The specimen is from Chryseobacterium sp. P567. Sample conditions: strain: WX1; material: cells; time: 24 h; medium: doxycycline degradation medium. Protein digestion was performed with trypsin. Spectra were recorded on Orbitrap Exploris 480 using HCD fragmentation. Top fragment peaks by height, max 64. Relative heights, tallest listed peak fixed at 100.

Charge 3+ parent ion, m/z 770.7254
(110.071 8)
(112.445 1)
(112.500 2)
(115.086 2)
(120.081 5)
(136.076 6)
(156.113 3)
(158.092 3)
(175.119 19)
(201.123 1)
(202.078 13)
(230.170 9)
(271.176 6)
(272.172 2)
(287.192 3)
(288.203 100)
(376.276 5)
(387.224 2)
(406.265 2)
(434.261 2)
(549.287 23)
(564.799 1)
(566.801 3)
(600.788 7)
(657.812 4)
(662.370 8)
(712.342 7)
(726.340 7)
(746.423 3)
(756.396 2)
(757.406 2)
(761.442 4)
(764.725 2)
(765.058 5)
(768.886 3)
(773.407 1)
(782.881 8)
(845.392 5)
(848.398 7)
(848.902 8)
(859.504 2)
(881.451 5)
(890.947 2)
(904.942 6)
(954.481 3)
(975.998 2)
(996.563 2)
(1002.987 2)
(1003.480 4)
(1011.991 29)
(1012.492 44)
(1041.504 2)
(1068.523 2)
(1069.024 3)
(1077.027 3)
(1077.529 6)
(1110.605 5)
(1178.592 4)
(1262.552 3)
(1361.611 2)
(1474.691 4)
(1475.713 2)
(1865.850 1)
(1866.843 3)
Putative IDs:
  [+229.1629]-GFDIVSGGTDNHLMLVDLR, carrying a sodium ion in place of a proton (+21.982 Da) at an undetermined site | 90%
Peak annotations: 110.071 H immonium; 120.081 F immonium; 158.092 y1-NH3; 175.119 y1; 230.170 cleaved tag; 271.176 y2-NH3; 287.192 b1; 288.203 y2; 406.265 a2; 434.261 b2; 549.287 b3; 662.370 b4; 726.340 b12(2+); 746.423 y6; 761.442 b5; 764.725 prec-H2O(3+); 765.058 prec-NH3(3+); 782.881 b13(2+); 848.398 b14(2+); 848.902 b14(2+) 13C; 859.504 y7; 881.451 y16(2+); 904.942 b15(2+); 954.481 b16(2+); 996.563 y8; 1002.987 b17-H2O(2+); 1003.480 b17-NH3(2+); 1011.991 b17(2+); 1012.492 y18(2+); 1068.523 b18(2+); 1069.024 b18(2+) 13C; 1110.605 y9